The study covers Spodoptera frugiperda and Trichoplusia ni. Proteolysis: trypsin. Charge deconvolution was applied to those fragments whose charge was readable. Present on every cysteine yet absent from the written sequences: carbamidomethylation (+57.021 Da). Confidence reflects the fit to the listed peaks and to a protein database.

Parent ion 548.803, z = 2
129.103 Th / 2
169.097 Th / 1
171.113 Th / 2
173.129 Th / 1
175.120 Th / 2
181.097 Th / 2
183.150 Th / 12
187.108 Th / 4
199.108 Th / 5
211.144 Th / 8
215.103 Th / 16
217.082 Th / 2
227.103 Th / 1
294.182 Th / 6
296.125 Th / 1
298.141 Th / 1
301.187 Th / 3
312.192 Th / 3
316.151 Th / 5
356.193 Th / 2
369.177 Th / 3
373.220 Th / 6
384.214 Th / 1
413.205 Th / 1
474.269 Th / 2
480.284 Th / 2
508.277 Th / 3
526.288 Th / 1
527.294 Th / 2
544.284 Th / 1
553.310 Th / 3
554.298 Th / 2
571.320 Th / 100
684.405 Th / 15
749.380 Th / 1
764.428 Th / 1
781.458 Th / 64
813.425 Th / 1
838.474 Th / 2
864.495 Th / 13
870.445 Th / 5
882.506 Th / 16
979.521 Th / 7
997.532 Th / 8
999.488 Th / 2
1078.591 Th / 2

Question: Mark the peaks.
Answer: {"175.12": "y1", "373.22": "y3", "474.27": "y4", "571.32": "y5", "684.41": "y6", "781.46": "y7", "882.51": "y8", "997.53": "y9", "215.10": "b2", "316.15": "b3", "413.21": "b4", "526.29": "b5", "356.19": "y3-NH3", "553.31": "y5-H2O", "554.30": "y5-NH3", "764.43": "y7-NH3", "864.50": "y8-H2O", "979.52": "y9-H2O", "298.14": "b3-H2O", "508.28": "b5-H2O", "187.11": "a2", "171.11": "int TP-CO", "181.10": "int TP-H2O", "183.15": "int PL-CO", "199.11": "int TP", "211.14": "int PL", "217.08": "int DT", "294.18": "int TPL-H2O", "312.19": "int TPL"}

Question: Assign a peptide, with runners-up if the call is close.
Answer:
1. VDTPLPTPTR (very strong)

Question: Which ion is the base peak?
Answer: m/z 571.320 represents y5, namely the last 5 residues (PTPTR), charge 1+.

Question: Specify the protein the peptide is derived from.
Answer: Neurofilament heavy polypeptide-like isoform X1 (LOC113505738, A0A7E5WU28, Trichoplusia ni), residues 685 to 694.

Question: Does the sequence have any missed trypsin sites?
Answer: None were missed.

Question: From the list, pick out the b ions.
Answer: b2, b3, b4 and b5.